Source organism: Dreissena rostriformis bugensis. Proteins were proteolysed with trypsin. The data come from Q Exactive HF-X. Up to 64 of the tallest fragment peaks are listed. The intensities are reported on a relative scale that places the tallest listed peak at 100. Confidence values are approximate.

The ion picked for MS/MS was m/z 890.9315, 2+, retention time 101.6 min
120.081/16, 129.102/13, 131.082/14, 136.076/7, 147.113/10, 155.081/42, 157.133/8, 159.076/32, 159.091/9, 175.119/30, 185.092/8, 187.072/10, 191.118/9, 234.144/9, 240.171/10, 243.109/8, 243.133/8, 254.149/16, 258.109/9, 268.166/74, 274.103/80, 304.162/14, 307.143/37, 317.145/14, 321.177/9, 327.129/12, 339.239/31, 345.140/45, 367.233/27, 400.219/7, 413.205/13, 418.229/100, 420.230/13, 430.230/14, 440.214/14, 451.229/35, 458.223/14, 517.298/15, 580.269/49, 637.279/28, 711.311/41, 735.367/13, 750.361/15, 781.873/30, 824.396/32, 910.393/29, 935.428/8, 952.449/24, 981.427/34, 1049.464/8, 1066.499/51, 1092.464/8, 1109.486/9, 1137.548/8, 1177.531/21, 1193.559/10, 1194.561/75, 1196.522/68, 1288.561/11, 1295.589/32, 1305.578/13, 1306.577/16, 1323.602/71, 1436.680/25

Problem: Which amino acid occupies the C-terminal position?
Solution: K (lysine).

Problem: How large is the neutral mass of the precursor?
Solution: M = (m/z − 1.00728) × 2 = 1779.848 Da.

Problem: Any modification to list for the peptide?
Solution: Yes - carbamidomethylation on C10, carbamidomethylation on C13 and carbamidomethylation on C15.

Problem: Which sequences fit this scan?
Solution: FAPGLVSQAC(cam)LGC(cam)IC(cam)K, 99%

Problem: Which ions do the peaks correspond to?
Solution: 147.113 [y1 +K], 307.143 [y2 +C(cam)], 420.230 [y3 +I], 637.279 [y5 +GC(cam)], 750.361 [y6 +L], 910.393 [y7 +C(cam)], 981.427 [y8 +A], 1109.486 [y9 +Q], 1196.522 [y10 +S], 1295.589 [y11 +V], 781.873 [y14²⁺ +PGL], 129.102 [y1-H2O], 1092.464 [y9-NH3], 191.118 [a2], 268.166 [internal PGL], 367.233 [internal PGLV], 120.081 [F immonium]